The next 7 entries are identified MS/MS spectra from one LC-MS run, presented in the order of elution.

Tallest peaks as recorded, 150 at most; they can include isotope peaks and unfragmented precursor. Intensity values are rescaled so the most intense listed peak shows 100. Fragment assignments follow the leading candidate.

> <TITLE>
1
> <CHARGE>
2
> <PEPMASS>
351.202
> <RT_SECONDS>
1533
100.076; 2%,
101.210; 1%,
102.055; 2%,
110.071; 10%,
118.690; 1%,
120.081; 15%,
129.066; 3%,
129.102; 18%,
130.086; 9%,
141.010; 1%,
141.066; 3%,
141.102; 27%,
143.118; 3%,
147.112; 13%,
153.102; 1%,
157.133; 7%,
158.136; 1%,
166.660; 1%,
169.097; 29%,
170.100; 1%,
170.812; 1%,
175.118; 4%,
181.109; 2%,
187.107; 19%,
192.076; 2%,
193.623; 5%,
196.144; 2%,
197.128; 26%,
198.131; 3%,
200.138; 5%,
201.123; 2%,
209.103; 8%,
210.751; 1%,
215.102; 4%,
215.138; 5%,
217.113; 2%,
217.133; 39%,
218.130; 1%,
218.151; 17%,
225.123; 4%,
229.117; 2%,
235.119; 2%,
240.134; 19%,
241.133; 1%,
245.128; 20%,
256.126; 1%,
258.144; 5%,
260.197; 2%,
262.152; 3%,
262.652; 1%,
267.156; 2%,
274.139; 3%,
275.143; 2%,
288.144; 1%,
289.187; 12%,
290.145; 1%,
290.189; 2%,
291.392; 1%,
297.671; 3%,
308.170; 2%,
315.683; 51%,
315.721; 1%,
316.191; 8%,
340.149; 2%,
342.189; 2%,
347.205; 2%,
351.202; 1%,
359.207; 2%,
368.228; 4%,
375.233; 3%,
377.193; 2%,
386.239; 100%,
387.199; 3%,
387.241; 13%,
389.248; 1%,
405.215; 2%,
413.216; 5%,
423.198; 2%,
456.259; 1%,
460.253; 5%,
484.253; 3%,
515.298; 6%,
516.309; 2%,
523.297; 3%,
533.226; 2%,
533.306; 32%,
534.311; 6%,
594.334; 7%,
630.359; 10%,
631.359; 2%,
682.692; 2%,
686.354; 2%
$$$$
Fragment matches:
| m/z | ion |
|---|---|
| 147.112 | y1 |
| 218.151 | y2 |
| 289.187 | y3 |
| 386.239 | y4 |
| 193.623 | y4++ |
| 533.306 | y5 |
| 267.156 | y5++ |
| 630.359 | y6 |
| 315.683 | y6++ |
| 169.097 | b2 |
| 413.216 | b4 |
| 484.253 | b5 |
| 129.102 | y1-H2O |
| 130.086 | y1-NH3 |
| 200.138 | y2-H2O |
| 201.123 | y2-NH3 |
| 368.228 | y4-H2O |
| 141.102 | a2 |
| 456.259 | a5 |
| 351.202 | prec++ |
| 217.133 | PF-CO internal |
| 240.134 | PAA internal |
| 245.128 | PF internal |
| 387.199 | FPAA internal |
| 120.081 | F immonium |
| 170.100 | b2 iso1 |
| 290.189 | y3 iso1 |
| 387.241 | y4 iso1 |
| 534.311 | y5 iso1 |
| 631.359 | y6 iso1 |
ID: APFPAAK (confidence 99%)

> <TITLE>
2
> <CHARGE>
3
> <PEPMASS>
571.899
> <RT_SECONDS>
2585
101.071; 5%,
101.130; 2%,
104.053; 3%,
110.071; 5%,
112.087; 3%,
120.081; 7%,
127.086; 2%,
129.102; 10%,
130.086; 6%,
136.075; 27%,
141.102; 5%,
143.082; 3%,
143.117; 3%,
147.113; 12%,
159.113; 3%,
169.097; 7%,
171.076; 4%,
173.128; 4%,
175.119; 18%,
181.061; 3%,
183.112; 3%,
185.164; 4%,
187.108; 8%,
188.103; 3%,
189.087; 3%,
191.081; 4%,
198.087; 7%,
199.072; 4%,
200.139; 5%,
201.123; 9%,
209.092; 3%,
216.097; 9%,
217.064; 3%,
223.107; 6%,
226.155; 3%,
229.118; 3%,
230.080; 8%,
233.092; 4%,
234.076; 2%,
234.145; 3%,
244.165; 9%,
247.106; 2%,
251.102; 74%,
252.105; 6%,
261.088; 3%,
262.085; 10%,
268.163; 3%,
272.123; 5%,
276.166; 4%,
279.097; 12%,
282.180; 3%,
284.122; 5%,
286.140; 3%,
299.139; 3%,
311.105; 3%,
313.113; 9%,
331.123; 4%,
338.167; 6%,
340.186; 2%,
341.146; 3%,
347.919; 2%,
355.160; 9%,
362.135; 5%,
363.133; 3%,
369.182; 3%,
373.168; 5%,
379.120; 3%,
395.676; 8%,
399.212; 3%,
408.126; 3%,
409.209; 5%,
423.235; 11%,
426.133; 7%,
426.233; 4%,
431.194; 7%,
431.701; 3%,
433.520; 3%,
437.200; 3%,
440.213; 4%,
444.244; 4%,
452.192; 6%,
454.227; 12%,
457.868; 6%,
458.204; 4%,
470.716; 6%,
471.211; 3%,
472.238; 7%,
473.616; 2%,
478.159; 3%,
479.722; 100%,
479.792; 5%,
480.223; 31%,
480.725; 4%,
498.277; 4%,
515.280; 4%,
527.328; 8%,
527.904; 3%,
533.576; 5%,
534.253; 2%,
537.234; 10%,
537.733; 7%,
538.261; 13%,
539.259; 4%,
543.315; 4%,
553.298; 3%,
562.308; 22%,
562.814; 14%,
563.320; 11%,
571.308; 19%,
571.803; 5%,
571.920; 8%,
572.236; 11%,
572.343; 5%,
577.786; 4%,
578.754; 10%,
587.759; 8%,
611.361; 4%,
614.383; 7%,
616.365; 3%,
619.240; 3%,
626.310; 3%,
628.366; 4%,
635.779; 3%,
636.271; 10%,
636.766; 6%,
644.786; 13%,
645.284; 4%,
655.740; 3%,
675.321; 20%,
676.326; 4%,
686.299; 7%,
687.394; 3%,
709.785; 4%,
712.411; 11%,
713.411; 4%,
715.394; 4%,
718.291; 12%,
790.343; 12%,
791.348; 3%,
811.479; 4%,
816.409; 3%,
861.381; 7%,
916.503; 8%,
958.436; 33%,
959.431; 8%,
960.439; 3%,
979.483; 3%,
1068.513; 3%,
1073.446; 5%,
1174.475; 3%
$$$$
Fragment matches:
| m/z | ion |
|---|---|
| 175.119 | y1 |
| 276.166 | y2 |
| 423.235 | y3 |
| 538.261 | y4 |
| 675.321 | y5 |
| 338.167 | y5++ |
| 790.343 | y6 |
| 395.676 | y6++ |
| 861.381 | y7 |
| 431.194 | y7++ |
| 958.436 | y8 |
| 479.722 | y8++ |
| 537.234 | y9++ |
| 587.759 | y10++ |
| 644.786 | y11++ |
| 718.291 | y12++ |
| 279.097 | b2 |
| 426.133 | b3 |
| 470.716 | y8-H2O++ |
| 471.211 | y8-NH3++ |
| 578.754 | y10-H2O++ |
| 635.779 | y11-H2O++ |
| 636.271 | y11-NH3++ |
| 686.299 | y12-CH4SO++ |
| 709.785 | y12-NH3++ |
| 261.088 | b2-H2O |
| 362.135 | b3-CH4SO |
| 408.126 | b3-H2O |
| 251.102 | a2 |
| 141.102 | PA-CO internal |
| 169.097 | PA internal |
| 188.103 | NT-CO internal |
| 198.087 | NT-H2O internal |
| 216.097 | NT internal |
| 262.085 | M[Oxidation]N internal |
| 284.122 | DPA internal |
| 311.105 | YM[Oxidation] internal |
| 313.113 | NTD-H2O internal |
| 331.123 | NTD internal |
| 363.133 | M[Oxidation]NT internal |
| 478.159 | M[Oxidation]NTD internal |
| 104.053 | M immonium |
| 110.071 | H immonium |
| 112.087 | R-NH3 immonium |
| 120.081 | F immonium |
| 136.075 | Y immonium |
| 252.105 | a2 iso1 |
| 480.223 | y8++ iso1 |
| 480.725 | y8++ iso2 |
| 537.733 | y9++ iso1 |
| 539.259 | y4 iso1 |
| 645.284 | y11++ iso1 |
| 676.326 | y5 iso1 |
| 791.348 | y6 iso1 |
| 959.431 | y8 iso1 |
| 960.439 | y8 iso2 |
ID: DYM[Oxidation]NTDPADHDFTR (confidence 99%)

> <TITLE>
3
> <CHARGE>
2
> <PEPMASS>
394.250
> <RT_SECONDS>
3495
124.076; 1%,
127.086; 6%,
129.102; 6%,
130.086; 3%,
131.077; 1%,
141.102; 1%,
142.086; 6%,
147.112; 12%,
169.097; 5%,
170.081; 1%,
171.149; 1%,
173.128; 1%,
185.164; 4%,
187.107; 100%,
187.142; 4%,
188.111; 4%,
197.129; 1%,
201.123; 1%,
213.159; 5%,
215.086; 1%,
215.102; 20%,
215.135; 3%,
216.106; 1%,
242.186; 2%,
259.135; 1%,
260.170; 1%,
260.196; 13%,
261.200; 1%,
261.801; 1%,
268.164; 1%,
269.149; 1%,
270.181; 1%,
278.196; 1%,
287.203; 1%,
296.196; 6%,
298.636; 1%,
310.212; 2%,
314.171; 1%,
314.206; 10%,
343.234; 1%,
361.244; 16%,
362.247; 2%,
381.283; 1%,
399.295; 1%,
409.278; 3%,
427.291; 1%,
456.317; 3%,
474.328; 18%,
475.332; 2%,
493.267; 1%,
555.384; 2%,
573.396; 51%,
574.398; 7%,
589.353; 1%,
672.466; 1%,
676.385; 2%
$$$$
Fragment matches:
| m/z | ion |
|---|---|
| 147.112 | y1 |
| 260.196 | y2 |
| 361.244 | y3 |
| 474.328 | y4 |
| 573.396 | y5 |
| 287.203 | y5++ |
| 672.466 | y6 |
| 215.102 | b2 |
| 314.171 | b3 |
| 129.102 | y1-H2O |
| 130.086 | y1-NH3 |
| 242.186 | y2-H2O |
| 343.234 | y3-H2O |
| 456.317 | y4-H2O |
| 555.384 | y5-H2O |
| 278.196 | y5-H2O++ |
| 187.107 | a2 |
| 185.164 | VL-CO internal |
| 213.159 | VL internal |
| 296.196 | VLT-H2O internal |
| 314.206 | VLT internal |
| 427.291 | VLTL internal |
| 188.111 | a2 iso1 |
| 216.106 | b2 iso1 |
| 261.200 | y2 iso1 |
| 362.247 | y3 iso1 |
| 475.332 | y4 iso1 |
| 574.398 | y5 iso1 |
ID: DVVLTLK (confidence 99%)

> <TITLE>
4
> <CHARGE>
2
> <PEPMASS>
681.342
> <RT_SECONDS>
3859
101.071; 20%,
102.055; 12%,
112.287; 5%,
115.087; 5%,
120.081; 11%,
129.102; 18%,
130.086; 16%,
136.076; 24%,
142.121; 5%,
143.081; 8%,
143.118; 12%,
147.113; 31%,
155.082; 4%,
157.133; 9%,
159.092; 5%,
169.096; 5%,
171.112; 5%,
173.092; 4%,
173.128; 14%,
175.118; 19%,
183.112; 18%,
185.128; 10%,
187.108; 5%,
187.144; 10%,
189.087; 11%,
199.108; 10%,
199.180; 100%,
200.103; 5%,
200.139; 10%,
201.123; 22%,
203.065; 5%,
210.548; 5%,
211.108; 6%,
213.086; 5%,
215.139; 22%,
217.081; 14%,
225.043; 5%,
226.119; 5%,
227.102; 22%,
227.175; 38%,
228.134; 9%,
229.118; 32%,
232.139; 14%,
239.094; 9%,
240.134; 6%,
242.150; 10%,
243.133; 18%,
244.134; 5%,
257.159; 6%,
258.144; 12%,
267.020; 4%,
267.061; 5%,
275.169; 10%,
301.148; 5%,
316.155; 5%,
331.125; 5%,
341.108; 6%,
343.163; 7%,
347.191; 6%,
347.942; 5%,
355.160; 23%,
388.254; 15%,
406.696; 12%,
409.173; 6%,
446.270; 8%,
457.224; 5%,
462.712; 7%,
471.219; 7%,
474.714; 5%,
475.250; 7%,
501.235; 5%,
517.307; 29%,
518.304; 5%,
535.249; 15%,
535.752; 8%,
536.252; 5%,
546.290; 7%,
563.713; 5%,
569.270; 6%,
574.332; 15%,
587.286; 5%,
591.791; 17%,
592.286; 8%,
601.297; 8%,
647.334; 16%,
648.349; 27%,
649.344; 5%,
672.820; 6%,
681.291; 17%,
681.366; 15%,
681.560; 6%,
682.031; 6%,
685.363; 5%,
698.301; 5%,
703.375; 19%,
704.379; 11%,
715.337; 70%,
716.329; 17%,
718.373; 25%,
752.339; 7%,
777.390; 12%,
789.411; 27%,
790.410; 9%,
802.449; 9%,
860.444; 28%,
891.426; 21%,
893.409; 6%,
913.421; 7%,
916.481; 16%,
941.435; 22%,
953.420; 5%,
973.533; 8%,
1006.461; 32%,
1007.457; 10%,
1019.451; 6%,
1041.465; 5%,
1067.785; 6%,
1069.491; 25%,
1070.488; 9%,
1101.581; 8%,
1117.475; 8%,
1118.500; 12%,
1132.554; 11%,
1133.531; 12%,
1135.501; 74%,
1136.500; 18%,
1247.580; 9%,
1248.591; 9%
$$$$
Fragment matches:
| m/z | ion |
|---|---|
| 175.118 | y1 |
| 232.139 | y2 |
| 446.270 | y4 |
| 517.307 | y5 |
| 648.349 | y6 |
| 777.390 | y7 |
| 891.426 | y8 |
| 1006.461 | y9 |
| 1135.501 | y10 |
| 227.175 | b2 |
| 199.180 | a2 |
| 672.820 | prec-NH3++ |
| 102.055 | E immonium |
| 1007.457 | y9 iso1 |
| 1136.500 | y10 iso1 |
ID: LIEDNEMATLGR (confidence 99%)
Another precursor seems to contribute: DRVETNPEQLAAATAQAEK/3 at m/z 681.34, with y1 147.113, y3 347.191, y4 475.250, y5 546.290, b5 601.297, y6 647.334, b6 715.337, y7 718.373, y8 789.411, y9 860.444, b8 941.435, y10 973.533, b9 1069.491, y11 1101.581

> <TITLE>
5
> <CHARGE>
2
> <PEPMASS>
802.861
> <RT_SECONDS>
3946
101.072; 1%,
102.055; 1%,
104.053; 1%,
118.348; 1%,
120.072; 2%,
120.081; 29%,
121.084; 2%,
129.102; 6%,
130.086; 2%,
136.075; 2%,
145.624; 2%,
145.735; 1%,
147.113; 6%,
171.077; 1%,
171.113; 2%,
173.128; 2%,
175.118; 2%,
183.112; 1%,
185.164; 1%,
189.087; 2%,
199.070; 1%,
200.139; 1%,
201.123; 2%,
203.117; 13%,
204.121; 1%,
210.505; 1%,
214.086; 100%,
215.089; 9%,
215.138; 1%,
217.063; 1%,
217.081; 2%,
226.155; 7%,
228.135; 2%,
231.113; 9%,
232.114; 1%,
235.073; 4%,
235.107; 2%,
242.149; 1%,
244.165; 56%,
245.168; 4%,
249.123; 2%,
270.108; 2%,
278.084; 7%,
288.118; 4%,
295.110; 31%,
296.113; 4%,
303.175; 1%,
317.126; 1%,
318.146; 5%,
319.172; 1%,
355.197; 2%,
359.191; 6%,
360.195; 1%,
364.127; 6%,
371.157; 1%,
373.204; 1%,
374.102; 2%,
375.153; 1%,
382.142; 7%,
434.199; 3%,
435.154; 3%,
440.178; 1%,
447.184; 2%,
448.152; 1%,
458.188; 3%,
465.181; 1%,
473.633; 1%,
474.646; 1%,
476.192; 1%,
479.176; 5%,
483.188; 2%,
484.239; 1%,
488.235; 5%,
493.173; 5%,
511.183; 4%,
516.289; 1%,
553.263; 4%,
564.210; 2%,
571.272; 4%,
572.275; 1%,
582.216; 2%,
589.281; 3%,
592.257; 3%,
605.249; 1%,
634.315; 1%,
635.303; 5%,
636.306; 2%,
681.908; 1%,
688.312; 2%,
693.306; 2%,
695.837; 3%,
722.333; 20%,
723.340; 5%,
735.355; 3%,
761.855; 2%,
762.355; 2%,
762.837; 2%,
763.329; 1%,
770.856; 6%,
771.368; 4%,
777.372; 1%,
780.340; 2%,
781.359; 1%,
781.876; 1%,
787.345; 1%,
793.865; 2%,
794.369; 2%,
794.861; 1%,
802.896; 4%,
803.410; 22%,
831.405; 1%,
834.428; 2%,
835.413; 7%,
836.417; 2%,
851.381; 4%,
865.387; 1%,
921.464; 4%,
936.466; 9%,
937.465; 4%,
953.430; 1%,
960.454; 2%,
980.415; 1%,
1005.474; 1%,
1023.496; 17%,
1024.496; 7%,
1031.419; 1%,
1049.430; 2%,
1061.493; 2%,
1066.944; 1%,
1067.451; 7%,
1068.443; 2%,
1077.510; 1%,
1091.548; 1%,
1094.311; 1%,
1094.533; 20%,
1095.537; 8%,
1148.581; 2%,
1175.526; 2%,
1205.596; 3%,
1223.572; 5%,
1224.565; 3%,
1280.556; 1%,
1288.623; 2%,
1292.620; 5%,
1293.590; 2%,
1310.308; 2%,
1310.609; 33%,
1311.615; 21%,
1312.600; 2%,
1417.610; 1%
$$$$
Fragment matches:
| m/z | ion |
|---|---|
| 147.113 | y1 |
| 244.165 | y2 |
| 359.191 | y3 |
| 488.235 | y4 |
| 635.303 | y5 |
| 722.333 | y6 |
| 835.413 | y7 |
| 936.466 | y8 |
| 1023.496 | y9 |
| 1094.533 | y10 |
| 1223.572 | y11 |
| 1310.609 | y12 |
| 295.110 | b2 |
| 382.142 | b3 |
| 511.183 | b4 |
| 582.216 | b5 |
| 129.102 | y1-H2O |
| 130.086 | y1-NH3 |
| 226.155 | y2-H2O |
| 1077.510 | y10-NH3 |
| 1293.590 | y12-NH3 |
| 231.113 | b2-CH4SO |
| 318.146 | b3-CH4SO |
| 447.184 | b4-CH4SO |
| 493.173 | b4-H2O |
| 564.210 | b5-H2O |
| 483.188 | a4 |
| 770.856 | prec-CH4SO++ |
| 171.077 | ST-H2O internal |
| 173.128 | IS-CO internal |
| 183.112 | IS-H2O internal |
| 189.087 | ST internal |
| 199.070 | SE-H2O internal |
| 201.123 | IS internal |
| 215.138 | TI internal |
| 217.063 | M[Oxidation]S-H2O internal |
| 217.081 | SE internal |
| 235.073 | M[Oxidation]S internal |
| 235.107 | SF internal |
| 270.108 | SEA-H2O internal |
| 288.118 | SEA internal |
| 373.204 | ASTI internal |
| 375.153 | SEAS internal |
| 435.154 | M[Oxidation]SEA internal |
| 479.176 | SFED internal |
| 102.055 | E immonium |
| 104.053 | M immonium |
| 120.081 | F immonium |
| 121.084 | F immonium iso1 |
| 232.114 | b2-CH4SO iso1 |
| 245.168 | y2 iso1 |
| 296.113 | b2 iso1 |
| 360.195 | y3 iso1 |
| 636.306 | y5 iso1 |
| 723.340 | y6 iso1 |
| 836.417 | y7 iso1 |
| 937.465 | y8 iso1 |
| 1024.496 | y9 iso1 |
| 1095.537 | y10 iso1 |
| 1224.565 | y11 iso1 |
| 1311.615 | y12 iso1 |
ID: FM[Oxidation]SEASTISFEDPK (confidence 99%)

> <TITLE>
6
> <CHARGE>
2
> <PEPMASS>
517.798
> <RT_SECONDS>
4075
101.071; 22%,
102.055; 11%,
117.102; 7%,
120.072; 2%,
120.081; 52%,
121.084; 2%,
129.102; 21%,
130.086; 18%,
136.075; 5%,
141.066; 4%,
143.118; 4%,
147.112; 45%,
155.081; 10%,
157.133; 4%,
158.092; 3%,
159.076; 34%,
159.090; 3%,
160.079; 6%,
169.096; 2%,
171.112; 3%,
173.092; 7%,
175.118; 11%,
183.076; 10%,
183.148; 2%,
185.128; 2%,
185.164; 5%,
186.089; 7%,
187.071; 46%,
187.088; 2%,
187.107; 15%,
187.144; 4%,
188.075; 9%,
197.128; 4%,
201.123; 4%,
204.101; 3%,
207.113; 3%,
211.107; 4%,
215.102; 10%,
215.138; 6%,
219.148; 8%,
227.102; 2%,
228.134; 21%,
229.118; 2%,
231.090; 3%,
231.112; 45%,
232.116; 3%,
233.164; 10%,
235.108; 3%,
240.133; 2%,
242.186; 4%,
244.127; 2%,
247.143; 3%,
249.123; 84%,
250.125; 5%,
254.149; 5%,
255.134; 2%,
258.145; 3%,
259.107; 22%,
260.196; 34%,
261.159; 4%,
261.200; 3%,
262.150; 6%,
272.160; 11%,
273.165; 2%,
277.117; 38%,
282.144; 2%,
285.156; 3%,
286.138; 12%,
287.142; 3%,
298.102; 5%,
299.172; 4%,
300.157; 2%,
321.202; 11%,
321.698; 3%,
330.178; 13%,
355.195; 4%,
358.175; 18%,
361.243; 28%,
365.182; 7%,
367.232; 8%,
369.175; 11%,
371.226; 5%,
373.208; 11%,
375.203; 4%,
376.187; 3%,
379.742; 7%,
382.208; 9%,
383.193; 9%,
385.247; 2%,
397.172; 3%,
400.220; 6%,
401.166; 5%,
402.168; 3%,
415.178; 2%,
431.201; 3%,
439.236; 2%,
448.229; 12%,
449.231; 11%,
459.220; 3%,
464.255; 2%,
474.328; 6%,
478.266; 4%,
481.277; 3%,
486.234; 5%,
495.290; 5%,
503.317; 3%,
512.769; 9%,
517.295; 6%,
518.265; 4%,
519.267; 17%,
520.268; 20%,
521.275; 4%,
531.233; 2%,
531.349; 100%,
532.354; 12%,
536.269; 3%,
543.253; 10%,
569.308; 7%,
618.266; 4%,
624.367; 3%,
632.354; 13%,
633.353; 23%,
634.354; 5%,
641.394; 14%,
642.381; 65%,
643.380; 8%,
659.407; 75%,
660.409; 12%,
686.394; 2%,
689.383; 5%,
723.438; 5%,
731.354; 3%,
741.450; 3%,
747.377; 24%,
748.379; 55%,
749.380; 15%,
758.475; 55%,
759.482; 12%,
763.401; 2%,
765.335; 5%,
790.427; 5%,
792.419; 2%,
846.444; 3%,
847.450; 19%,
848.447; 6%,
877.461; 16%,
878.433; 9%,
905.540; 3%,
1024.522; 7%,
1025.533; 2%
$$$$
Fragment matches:
| m/z | ion |
|---|---|
| 147.112 | y1 |
| 260.196 | y2 |
| 361.243 | y3 |
| 474.328 | y4 |
| 531.349 | y5 |
| 659.407 | y6 |
| 758.475 | y7 |
| 379.742 | y7++ |
| 905.540 | y8 |
| 277.117 | b2 |
| 376.187 | b3 |
| 129.102 | y1-H2O |
| 130.086 | y1-NH3 |
| 242.186 | y2-H2O |
| 641.394 | y6-H2O |
| 642.381 | y6-NH3 |
| 321.202 | y6-H2O++ |
| 321.698 | y6-NH3++ |
| 741.450 | y7-NH3 |
| 371.226 | y7-NH3++ |
| 259.107 | b2-H2O |
| 358.175 | b3-H2O |
| 486.234 | b4-H2O |
| 543.253 | b5-H2O |
| 102.055 | a1 |
| 249.123 | a2 |
| 143.118 | GL-CO internal |
| 158.092 | QG-CO internal |
| 171.112 | GL internal |
| 186.089 | QG internal |
| 187.144 | LT-CO internal |
| 197.128 | LT-H2O internal |
| 215.138 | LT internal |
| 219.148 | FV-CO internal |
| 228.134 | VQ internal |
| 247.143 | FV internal |
| 254.149 | GLT-H2O internal |
| 272.160 | GLT internal |
| 285.156 | VQG internal |
| 299.172 | QGL internal |
| 375.203 | FVQ internal |
| 400.220 | QGLT internal |
| 101.071 | Q immonium |
| 120.081 | F immonium |
| 121.084 | F immonium iso1 |
| 250.125 | a2 iso1 |
| 261.200 | y2 iso1 |
| 273.165 | GLT internal iso1 |
| 532.354 | y5 iso1 |
| 643.380 | y6-NH3 iso1 |
| 660.409 | y6 iso1 |
| 759.482 | y7 iso1 |
ID: EFVQGLTIK (confidence 99%)
Another precursor seems to contribute: DAVDLAWSR/2 at m/z 516.76, with y1 175.118, b2 187.071, y2 262.150, b3 286.138, b4 401.166, y3 448.229, y4 519.267, y5 632.354, y6 747.377, y7 846.444

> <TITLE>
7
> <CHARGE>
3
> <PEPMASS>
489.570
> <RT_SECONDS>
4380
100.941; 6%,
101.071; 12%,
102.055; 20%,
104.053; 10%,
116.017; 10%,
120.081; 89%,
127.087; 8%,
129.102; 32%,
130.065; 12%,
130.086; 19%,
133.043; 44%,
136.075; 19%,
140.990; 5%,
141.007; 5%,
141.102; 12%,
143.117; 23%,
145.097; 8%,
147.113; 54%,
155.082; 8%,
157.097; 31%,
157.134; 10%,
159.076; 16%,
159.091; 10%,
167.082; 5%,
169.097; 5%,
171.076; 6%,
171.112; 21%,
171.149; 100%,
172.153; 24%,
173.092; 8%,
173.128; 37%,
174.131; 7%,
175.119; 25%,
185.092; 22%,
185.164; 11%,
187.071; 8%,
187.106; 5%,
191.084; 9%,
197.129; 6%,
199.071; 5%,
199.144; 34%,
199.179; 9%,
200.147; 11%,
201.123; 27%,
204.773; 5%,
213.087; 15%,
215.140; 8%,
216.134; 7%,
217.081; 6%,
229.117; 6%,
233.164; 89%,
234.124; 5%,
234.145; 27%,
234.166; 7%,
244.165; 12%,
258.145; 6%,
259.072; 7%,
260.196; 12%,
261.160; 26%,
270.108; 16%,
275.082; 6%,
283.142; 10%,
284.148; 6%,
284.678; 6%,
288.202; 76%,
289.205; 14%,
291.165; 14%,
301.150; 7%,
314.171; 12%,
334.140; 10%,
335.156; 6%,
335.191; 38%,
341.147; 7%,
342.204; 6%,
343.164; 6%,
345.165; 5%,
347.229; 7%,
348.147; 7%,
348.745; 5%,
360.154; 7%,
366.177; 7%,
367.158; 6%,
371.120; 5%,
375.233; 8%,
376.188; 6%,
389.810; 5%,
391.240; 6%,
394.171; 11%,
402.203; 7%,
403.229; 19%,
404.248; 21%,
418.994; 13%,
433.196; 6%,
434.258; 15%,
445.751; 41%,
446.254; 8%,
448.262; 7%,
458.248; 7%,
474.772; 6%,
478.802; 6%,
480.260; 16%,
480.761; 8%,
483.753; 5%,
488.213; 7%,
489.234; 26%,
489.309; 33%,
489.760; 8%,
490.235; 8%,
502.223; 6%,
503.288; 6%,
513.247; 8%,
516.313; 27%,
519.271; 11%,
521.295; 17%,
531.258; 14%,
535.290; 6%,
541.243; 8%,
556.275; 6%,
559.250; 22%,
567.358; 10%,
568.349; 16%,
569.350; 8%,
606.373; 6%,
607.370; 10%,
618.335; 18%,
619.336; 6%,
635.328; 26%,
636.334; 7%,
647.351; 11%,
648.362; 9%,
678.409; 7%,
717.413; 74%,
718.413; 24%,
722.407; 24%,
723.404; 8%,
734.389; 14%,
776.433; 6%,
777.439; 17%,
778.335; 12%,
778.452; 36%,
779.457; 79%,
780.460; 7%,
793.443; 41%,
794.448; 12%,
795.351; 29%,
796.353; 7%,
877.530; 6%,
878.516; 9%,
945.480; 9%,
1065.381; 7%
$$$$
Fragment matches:
| m/z | ion |
|---|---|
| 147.113 | y1 |
| 234.145 | y2 |
| 335.191 | y3 |
| 434.258 | y4 |
| 521.295 | y5 |
| 635.328 | y6 |
| 155.082 | b2 |
| 270.108 | b3 |
| 559.250 | b6 |
| 129.102 | y1-H2O |
| 130.086 | y1-NH3 |
| 216.134 | y2-H2O |
| 503.288 | y5-H2O |
| 778.335 | y7-NH3 |
| 541.243 | b6-H2O |
| 127.087 | a2 |
| 531.258 | a6 |
| 283.142 | NSV-H2O internal |
| 301.150 | NSV internal |
| 334.140 | DFA internal |
| 360.154 | PDF internal |
| 120.081 | F immonium |
| 133.043 | C(cam) immonium |
| 636.334 | y6 iso1 |
ID: GPDFAAIC[Carbamidomethyl]NSVTSK (confidence 99%)

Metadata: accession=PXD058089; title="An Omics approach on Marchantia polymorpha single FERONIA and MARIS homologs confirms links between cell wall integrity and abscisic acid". The specimen is from Marchantia polymorpha. The study compares Marchantia polymorpha knock-down mutants of the FERONIA homolog (Mpfer-1) and the MARIS homolog (Mpmri-1) with wild-type Tak-1 and Tak-2 by transcriptomics and proteomics. It asks how these cell wall integrity components regulate defense and abscisic acid responses. The sample: run type: fraction series; material: thallus with rhizoids; pooled conditions: Tak-1, Tak-2, Mpfer-1, Mpmri-1; extract: strong cation exchange fractionation; fraction: SCX fraction 5. Digest: trypsin. The instrument was Q Exactive Plus, and the fragmentation method was HCD.